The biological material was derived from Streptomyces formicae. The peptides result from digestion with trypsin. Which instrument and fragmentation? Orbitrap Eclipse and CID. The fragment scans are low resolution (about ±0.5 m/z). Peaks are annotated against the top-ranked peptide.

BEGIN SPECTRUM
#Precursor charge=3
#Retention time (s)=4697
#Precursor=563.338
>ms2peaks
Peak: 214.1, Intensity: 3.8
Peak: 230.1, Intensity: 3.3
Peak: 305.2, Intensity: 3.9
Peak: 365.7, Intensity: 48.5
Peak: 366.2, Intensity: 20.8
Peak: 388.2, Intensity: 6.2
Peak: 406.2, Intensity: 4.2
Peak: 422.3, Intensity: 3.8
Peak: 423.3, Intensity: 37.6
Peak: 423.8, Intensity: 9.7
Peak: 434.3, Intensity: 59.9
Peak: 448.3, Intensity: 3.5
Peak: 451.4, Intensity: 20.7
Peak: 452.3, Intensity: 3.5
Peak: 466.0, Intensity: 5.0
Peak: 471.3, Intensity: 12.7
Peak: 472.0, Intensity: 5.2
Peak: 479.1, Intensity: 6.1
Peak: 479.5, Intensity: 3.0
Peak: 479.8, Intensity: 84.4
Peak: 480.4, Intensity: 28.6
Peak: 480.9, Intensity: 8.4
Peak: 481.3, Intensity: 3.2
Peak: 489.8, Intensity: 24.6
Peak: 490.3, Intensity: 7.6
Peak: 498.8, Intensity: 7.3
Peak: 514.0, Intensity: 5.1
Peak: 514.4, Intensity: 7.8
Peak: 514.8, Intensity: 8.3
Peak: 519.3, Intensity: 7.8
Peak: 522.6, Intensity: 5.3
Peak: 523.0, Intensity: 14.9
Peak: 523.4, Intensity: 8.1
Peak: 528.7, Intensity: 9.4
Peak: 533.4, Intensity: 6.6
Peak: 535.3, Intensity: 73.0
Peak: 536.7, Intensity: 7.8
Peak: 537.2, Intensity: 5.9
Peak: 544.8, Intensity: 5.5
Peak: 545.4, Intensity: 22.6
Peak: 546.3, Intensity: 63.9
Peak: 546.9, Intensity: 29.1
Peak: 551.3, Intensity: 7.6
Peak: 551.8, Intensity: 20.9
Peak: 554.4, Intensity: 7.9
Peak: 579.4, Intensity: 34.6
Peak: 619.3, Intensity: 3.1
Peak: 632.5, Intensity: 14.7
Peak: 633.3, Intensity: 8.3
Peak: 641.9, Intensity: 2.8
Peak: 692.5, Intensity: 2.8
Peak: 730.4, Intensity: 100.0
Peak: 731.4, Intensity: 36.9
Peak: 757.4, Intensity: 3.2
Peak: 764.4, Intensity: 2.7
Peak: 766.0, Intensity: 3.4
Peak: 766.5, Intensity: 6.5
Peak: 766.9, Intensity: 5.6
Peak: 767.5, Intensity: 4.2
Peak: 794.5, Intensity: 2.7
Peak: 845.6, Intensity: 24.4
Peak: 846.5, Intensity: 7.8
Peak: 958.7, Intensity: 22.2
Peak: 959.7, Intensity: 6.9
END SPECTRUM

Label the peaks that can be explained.
y4 (388.2) | y8 (730.4) | y8^2 (365.7) | y9^2 (422.3) | y10^2 (479.5) | b1 (406.2) | b2 (519.3) | b3 (632.5) | b5 (845.6) | b5^2 (423.3) | b6 (958.7) | y5-H2O (471.3) | b7^2 or y11^2 (528.7) | y8 M+1 (731.4) | b5 M+1 (846.5) | b6 M+1 (959.7)

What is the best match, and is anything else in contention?
(tmtpro)-TLIVNLPGSTGGVR
Reliability: very strong, 99%
Next best: none in contention